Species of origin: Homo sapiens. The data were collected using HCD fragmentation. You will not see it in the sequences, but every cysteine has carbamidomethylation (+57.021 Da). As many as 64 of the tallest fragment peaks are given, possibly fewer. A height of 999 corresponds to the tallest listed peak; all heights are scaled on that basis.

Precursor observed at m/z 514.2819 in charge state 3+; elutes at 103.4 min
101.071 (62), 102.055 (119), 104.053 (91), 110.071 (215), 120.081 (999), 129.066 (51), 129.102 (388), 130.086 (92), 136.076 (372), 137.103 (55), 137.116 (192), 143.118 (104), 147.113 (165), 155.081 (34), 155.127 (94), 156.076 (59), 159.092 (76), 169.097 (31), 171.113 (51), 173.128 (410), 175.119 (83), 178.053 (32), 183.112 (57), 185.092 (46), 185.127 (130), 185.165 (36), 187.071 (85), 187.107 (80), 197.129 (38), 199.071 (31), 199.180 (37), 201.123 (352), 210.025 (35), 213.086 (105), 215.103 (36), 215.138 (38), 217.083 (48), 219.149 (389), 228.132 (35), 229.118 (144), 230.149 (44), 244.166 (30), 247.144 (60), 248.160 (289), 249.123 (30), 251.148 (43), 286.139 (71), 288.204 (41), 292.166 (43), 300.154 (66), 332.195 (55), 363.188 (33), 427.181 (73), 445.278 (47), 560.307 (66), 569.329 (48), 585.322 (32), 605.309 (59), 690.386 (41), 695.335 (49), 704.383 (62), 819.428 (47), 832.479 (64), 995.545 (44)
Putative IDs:
1) FVEGIYKVEIDTK - 0.99
Calculated mass: 1539.8185 Da
Precursor error: +3.5 ppm
Bonds covered: 8 of 12
Observed mass: 1539.824 Da
Annotation:
120.081	imm. F
219.149	a2
129.102	y1-H2O
136.076	imm. Y
248.160	y2
147.113	y1
102.055	imm. E
130.086	y1-NH3
286.139	int(VEG)
300.154	int(EGI)
832.479	y7
704.383	y6
247.144	b2
605.309	y5
995.545	y8
230.149	y2-H2O
363.188	y3